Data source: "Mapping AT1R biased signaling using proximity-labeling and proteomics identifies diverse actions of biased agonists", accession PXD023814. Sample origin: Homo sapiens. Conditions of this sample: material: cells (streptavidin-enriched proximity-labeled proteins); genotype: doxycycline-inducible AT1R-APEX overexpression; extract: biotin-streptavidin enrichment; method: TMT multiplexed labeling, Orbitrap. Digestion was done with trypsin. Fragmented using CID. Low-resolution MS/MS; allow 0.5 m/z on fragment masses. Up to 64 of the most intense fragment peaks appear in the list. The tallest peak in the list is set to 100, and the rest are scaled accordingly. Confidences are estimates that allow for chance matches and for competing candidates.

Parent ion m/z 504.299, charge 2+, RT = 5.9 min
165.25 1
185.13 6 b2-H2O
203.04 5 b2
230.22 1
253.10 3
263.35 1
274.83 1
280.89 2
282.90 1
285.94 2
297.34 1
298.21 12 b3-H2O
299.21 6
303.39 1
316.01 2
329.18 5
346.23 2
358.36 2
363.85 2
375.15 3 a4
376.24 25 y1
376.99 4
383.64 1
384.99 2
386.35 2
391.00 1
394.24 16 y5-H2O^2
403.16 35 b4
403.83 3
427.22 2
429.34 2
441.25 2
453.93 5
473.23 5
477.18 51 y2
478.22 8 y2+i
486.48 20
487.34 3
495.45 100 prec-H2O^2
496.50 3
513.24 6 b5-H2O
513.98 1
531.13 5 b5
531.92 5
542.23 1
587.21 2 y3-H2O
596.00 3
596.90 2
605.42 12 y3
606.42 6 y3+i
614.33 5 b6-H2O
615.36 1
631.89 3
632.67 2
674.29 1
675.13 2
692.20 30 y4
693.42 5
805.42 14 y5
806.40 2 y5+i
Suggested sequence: TTLSQTK[+229.1629]
Confidence: 99%
Monoisotopic mass: 1006.5862 Da
Explained intensity: 75%
Protein match: Unconventional myosin-Ib (MYO1B, O43795)
Taxon: Homo sapiens
Stretches of unproven order: none